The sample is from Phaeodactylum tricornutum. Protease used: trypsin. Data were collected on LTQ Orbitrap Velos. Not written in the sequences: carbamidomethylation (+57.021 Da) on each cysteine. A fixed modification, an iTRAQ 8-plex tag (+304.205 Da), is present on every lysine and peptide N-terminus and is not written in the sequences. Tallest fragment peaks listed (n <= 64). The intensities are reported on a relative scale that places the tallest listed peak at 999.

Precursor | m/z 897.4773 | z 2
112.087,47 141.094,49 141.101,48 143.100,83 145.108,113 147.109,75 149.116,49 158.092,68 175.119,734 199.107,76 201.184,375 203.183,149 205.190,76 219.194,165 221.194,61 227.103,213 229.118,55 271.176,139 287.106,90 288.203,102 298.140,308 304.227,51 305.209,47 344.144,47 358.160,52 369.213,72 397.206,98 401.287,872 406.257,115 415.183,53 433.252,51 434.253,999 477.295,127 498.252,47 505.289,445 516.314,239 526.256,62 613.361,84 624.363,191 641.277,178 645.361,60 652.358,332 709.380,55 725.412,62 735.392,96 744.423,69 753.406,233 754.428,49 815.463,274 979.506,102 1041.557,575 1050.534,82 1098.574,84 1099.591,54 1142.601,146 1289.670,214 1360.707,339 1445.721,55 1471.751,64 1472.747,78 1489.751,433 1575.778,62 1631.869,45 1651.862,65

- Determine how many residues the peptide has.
  13 amino acid residues.

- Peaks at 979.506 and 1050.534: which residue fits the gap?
  Taking the difference yields 71.028, in agreement with alanine (A), residue mass 71.037.

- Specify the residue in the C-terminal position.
  It is arginine (R).

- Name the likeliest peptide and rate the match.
  EAFTPEAVEDLLR - almost certain

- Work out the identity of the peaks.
  434.253 b1; 401.287 y3; 175.119 y1; 1041.557 y9; 505.289 b2; 1360.707 y12; 652.358 b3; 298.140 int(PEA); 815.463 y7; 516.314 y4; 753.406 b4; 1289.670 y11; 227.103 int(PE); 624.363 a3; 641.277 int(PEAVED); 1142.601 y10; 271.176 y2-NH3; 477.295 a2; 406.257 a1; 979.506 b6; 288.203 y2; 397.206 int(PEAV); 735.392 b4-H2O; 1050.534 b7; 199.107 int(TP); 744.423 y6; 158.092 y1-NH3; 725.412 a4; 645.361 y5; 229.118 int(VE); 415.183 int(AVED); 358.160 int(EDL); 305.209 whole tag; 112.087 imm. R-NH3; 344.144 int(VED)

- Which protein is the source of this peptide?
  AP-2 complex subunit alpha (AP1alpha, B7FY75), residues 644 to 656.

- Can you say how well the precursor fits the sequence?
  The expected m/z is 897.4830, making the error -6.3 ppm.

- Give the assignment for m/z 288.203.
  The signal at m/z 288.203 corresponds to y2, namely the last 2 residues (LR), charge 1+.

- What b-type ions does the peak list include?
  b1, b2, b3, b4, b6 and b7.